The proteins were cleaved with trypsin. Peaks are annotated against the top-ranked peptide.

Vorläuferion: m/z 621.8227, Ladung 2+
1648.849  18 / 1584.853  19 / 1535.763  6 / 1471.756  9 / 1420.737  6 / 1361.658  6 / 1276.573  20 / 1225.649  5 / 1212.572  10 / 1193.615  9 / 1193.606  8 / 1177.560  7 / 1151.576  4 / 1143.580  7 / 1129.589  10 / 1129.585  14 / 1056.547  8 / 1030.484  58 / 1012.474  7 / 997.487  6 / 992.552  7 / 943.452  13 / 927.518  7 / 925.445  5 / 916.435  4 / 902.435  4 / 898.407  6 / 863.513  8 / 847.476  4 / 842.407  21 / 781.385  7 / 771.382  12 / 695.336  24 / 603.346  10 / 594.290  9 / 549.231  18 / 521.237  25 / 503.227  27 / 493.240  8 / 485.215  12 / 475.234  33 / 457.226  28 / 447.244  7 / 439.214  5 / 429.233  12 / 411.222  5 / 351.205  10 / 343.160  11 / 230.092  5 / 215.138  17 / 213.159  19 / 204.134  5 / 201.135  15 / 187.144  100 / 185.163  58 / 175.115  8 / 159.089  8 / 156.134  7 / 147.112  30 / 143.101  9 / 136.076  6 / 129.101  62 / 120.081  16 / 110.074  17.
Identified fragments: 147.112 = y1 +K, 204.134 = y2 +G, 351.205 = y3 +F, 594.290 = y5 +NE, 695.336 = y6 +T, 842.407 = y7 +F, 943.452 = y8 +T, 1030.484 = y9 +S, 1143.580 = y10 +L, 213.159 = b2 +VL, 129.101 = y1-H2O, 925.445 = y8-H2O, 1012.474 = y9-H2O, 185.163 = a2, 120.081 = imm(F)
Shortlist:
  VLSTFTNEFGK (confidence 99%)
Modified residues: none
Chemical formula: C57H87N13O18
Calculated monoisotopic mass: 1241.6292 Da
Bond coverage: 9 of 10
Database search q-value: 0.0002
Measured neutral mass: 1241.631 Da
Residues the ladder does not order: N7-E8